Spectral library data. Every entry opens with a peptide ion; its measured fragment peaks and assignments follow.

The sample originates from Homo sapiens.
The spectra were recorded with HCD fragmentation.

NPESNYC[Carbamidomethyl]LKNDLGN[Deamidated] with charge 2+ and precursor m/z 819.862
120.082 : 39%
129.103 : 96%
134.046 : 23% (y1)
136.077 : 36% (imm. Y)
147.114 : 31%
175.120 : 41%
184.109 : 22% (a2)
191.068 : 42% (y2)
195.078 : 88% (b2-17)
199.109 : 35% (int PE-28)
201.125 : 26%
212.104 : 100% (b2)
213.088 : 20%
215.141 : 31%
227.104 : 33% (int PE)
230.078 : 22% (int ND)
244.168 : 29%
282.110 : 31%
304.152 : 21% (y3)
306.110 : 37%
310.179 : 23%
323.137 : 30% (b3-18)
324.121 : 72% (b3-17)
341.148 : 78% (b3)
343.165 : 27% (int NDL)
358.175 : 23% (int KND)
410.168 : 20% (b4-18)
428.179 : 28% (b4)
471.261 : 27% (int LKND)
525.193 : 23% (b5-17)
611.769 : 26%
651.304 : 34%
661.319 : 64% (y6)
668.290 : 26% (b11^2)
688.262 : 20% (b6-17)
763.340 : 33%
774.412 : 22%
934.432 : 36% (y8)
1098.496 : 24%
1299.578 : 30%
Assignment confidence: 0.99